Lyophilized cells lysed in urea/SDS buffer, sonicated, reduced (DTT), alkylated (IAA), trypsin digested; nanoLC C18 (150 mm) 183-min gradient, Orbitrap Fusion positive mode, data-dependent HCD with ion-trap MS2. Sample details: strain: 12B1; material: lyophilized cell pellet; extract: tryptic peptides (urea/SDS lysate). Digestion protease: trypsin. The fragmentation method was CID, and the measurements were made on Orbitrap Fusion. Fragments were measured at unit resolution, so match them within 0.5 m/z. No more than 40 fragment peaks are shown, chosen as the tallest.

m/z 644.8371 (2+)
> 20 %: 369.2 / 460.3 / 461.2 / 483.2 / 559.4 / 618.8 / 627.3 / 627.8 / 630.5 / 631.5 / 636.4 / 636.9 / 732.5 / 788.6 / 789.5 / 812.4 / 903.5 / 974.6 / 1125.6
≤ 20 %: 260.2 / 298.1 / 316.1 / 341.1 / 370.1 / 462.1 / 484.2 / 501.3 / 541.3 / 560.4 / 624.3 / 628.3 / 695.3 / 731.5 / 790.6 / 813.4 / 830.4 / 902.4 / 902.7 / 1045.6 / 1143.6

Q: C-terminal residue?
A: Lysine, i.e. K.

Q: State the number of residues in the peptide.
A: 13 residues long.

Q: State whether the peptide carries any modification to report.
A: None to report.

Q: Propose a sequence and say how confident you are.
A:
1. EDAANGTAVSLIK	99%

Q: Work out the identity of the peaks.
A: y_4 at 460.3, y_8 at 788.6, b_4-H2O at 369.2, b_9-NH3 at 812.4, y_6 at 630.5, b_5-H2O at 483.2, b_12-NH3 at 1125.6, y_5 at 559.4, b_3-H2O at 298.1, b_3 at 316.1, b_6-NH3 at 541.3, b_5 at 501.3, y_7 at 731.5, y_2 at 260.2, b_9-NH3 iso1 at 813.4

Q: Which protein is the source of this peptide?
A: Uncharacterized protein (AB1Y20_017495, A0AB34JNG4), residues 10 to 22.